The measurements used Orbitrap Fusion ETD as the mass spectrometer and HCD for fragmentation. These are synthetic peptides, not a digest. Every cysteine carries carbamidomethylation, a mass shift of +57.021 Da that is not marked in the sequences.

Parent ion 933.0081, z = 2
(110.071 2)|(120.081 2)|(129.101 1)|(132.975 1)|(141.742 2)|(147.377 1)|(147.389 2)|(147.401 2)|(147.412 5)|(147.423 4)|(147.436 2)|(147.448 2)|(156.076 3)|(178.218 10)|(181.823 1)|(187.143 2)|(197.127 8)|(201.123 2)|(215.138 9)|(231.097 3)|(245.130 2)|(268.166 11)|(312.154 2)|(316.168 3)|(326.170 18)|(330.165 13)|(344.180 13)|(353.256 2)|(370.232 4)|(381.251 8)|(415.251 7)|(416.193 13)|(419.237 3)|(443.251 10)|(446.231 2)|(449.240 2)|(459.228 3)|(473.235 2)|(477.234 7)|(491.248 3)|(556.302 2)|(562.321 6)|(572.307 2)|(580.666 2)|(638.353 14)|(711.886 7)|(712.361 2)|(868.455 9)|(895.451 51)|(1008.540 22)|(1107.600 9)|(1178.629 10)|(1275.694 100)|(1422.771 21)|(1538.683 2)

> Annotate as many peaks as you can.
y3 (419.237), y4 (556.302), y7 (895.451), y8 (1008.540), y9 (1107.600), y10 (1178.629), y11 (1275.694), y11++ (638.353), y12 (1422.771), y12++ (711.886), b2 (215.138), b3 (344.180), b4 (443.251), b2-H2O (197.127), b3-H2O (326.170), b5-H2O (572.307), a2 (187.143), a4 (415.251), internal TE (231.097), internal FP (245.130), internal PAV (268.166), internal TEV-H2O (312.154), internal FPA (316.168), internal TEV (330.165), internal PAVI (381.251), internal EVFP (473.235), internal TEVF (477.234), H immonium (110.071), F immonium (120.081)

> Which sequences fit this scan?
ITEVFPAVIPQNHPFR, 99%

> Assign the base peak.
That peak, m/z 1275.694, is y11: the last 11 residues (PAVIPQNHPFR), charge 1+.